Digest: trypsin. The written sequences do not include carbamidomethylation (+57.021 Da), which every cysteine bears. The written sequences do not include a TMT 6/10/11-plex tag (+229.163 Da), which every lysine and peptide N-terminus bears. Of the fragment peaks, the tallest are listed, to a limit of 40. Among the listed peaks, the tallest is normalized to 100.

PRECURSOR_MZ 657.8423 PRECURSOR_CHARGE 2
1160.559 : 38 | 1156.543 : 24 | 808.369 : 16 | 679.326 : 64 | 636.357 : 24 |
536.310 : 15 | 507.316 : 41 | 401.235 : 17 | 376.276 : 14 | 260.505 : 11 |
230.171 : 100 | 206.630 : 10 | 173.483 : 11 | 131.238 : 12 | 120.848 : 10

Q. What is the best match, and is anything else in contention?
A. GDNYEMK
Estimated probability: 0.90

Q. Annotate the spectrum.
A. [(230.171, "whole tag"), (376.276, "y1"), (507.316, "y2"), (636.357, "y3"), (679.326, "b4"), (808.369, "b5")]